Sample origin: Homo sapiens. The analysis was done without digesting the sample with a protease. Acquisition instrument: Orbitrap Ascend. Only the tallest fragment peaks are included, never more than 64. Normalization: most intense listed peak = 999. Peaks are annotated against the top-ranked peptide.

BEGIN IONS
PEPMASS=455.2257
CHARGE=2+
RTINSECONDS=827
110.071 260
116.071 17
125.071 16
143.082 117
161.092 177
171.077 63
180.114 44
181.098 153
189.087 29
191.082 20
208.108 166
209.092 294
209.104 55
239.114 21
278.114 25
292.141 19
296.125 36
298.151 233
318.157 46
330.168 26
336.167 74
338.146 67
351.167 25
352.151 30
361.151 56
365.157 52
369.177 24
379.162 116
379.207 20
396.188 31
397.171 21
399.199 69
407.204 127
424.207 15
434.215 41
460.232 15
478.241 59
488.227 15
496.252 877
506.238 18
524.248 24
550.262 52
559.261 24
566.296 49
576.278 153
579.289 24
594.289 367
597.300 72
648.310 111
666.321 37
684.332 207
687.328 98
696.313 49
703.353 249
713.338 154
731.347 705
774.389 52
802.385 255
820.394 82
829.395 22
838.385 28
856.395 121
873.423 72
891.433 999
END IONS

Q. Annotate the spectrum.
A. {"161.092": "y2", "298.151": "y3", "399.199": "y4", "496.252": "y5", "597.300": "y6", "684.332": "y7", "820.394": "b8", "143.082": "y2-H2O", "478.241": "y5-H2O", "579.289": "y6-H2O", "666.321": "y7-H2O", "208.108": "b2-H2O", "209.092": "b2-NH3", "296.125": "b3-NH3", "396.188": "b4-H2O", "397.171": "b4-NH3", "594.289": "b6-H2O", "731.347": "b7-H2O", "802.385": "b8-H2O", "171.077": "int(ST-H2O)", "189.087": "int(ST)", "209.104": "int(HA)", "239.114": "int(TH)", "318.157": "int(PTH-H2O)", "336.167": "int(PTH)", "407.204": "int(PTHA)", "110.071": "Imm-H"}

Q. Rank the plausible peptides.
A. QPSTPTHAA (secure)

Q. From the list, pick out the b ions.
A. b8.

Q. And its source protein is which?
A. Dual specificity mitogen-activated protein kinase kinase 1 (MAP2K1, Q02750), residues 383 to 391.

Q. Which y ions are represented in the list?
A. y2, y3, y4, y5, y6 and y7.